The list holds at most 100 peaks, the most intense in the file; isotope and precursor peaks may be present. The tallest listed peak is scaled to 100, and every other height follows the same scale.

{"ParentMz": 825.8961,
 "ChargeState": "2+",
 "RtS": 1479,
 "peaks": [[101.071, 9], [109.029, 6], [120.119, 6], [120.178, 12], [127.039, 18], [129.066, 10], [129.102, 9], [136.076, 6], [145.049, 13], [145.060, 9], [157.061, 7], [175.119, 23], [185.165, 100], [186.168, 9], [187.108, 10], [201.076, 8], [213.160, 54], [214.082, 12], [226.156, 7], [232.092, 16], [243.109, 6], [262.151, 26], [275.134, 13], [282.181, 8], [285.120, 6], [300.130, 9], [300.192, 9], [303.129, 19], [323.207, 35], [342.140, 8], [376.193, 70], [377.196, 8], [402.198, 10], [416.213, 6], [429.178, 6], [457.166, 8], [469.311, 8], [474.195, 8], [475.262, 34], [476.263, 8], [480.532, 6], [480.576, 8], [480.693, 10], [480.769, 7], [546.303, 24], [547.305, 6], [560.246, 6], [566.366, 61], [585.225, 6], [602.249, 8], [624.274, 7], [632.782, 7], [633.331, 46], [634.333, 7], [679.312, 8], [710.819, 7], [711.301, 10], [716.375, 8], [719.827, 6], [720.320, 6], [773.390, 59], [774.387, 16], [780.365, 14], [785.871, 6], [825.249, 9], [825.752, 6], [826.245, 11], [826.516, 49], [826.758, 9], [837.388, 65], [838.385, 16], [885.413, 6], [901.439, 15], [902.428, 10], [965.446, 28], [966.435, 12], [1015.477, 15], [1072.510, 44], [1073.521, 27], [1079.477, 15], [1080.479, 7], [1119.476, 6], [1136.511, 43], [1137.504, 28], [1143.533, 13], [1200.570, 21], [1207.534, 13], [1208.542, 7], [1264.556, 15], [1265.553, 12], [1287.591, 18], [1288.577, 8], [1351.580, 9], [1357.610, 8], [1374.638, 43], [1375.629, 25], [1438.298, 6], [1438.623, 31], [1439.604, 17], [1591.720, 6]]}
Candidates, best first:
- IVSSGAGNQGM(ox)SAVNSR: almost certain
PTMs: oxidation on M11
Calculated monoisotopic mass: 1649.7791 Da
Precursor error: -0.9 ppm
Cleavages seen: 13 of 16
Protein: RE74585p (Dmel\CG9775, Q9VN39)
Protein positions: 35-51
Observed mass: 1649.778 Da
Order not shown by the fragments: I1-V2, G5-A6, G7-N8
Labelled peaks:
* 101.071 = imm(Q)
* 129.066 = internal GA
* 145.060 = internal SG
* 175.119 = y1
* 185.165 = a2
* 186.168 = a2 13C
* 187.108 = internal VS
* 213.160 = b2
* 214.082 = internal SSG-H2O
* 232.092 = internal SSG
* 243.109 = internal NQ
* 262.151 = y2
* 282.181 = b3-H2O
* 300.130 = internal GNQ
* 300.192 = b3
* 303.129 = internal SSGA
* 376.193 = y3
* 377.196 = y3 13C
* 475.262 = y4
* 476.263 = y4 13C
* 546.303 = y5
* 547.305 = y5 13C
* 560.246 = y11-NH3^2
* 624.274 = y13-NH3^2
* 632.782 = y13^2
* 633.331 = y6
* 634.333 = y6 13C
* 710.819 = y15-H2O^2
* 711.301 = y15-NH3^2
* 719.827 = y15^2
* 773.390 = y8-CH4SO
* 774.387 = y8-CH4SO 13C
* 780.365 = y7
* 837.388 = y8
* 838.385 = y8 13C
* 965.446 = y9
* 1072.510 = y11-CH4SO
* 1073.521 = y11-CH4SO 13C
* 1119.476 = y11-NH3
* 1136.511 = y11
* 1200.570 = y13-CH4SO
* 1374.638 = y15-CH4SO
* 1438.623 = y15

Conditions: Derived from Drosophila melanogaster. Proteins were digested with trypsin. These are HCD spectra acquired on Q Exactive.